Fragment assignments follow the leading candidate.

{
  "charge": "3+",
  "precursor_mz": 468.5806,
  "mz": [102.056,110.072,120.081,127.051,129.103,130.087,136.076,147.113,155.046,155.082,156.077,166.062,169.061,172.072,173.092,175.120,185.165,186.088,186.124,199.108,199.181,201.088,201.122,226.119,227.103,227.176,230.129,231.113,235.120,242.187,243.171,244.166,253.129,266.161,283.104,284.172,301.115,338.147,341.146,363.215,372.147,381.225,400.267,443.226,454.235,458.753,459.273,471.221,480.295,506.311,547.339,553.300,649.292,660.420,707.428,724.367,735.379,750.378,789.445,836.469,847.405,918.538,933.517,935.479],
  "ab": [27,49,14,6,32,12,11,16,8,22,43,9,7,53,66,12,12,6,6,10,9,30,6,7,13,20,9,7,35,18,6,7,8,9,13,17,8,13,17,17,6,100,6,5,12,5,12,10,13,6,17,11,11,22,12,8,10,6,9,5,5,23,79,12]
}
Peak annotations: imm(E) = 102.056 | imm(H) = 110.072 | y1-H2O = 129.103 | y1-NH3 = 130.087 | y1 = 147.113 | a2 = 173.092 | b2 = 201.088 | y2-H2O = 266.161 | internal EGN-H2O = 283.104 | y2 = 284.172 | internal EGN = 301.115 | internal PEN = 341.146 | y3-H2O = 363.215 | y3 = 381.225 | a5 = 443.226 | internal PENL = 454.235 | y8-NH3(2+) = 458.753 | b5 = 471.221 | y4 = 480.295 | internal PENLV = 553.300 | y6 = 707.428 | y7 = 836.469 | y8 = 933.517
First choice: AEGNVPENLVPHK 99%
Monoisotopic mass: 1402.7205 Da; Share of listed intensity explained: 52%; Protein match: Glucose-6-phosphate isomerase (SMACR_00816, A0A8S9A3C7); Residues the ladder does not order: A1-E2, G3-V5, N8-L9

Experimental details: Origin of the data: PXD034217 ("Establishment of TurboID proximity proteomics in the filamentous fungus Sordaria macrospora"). The origin of the sample is Sordaria macrospora. Mycelium ground in liquid nitrogen, lysed, SDS-denatured; biotinylated proteins enriched on Strep-Tactin Sepharose, short SDS-PAGE, in-gel trypsin digest, C18 StageTips; nanoLC C18 50 cm, Q Exactive HF, HCD, label-free quantification (MaxQuant). Recorded for this sample: material: mycelium; medium: Sordaria Westergaard's medium with 50 nM biotin and 40 mg/L arginine; time: 4 days growth; treatment: biotin boost 10 µM, 30 min; extract: biotin affinity purification (Strep-Tactin). Cleavage enzyme: trypsin. Analysis was carried out on Q Exactive HF. Multiply charged fragments may be listed at their singly charged m/z, since the data were charge-deconvoluted.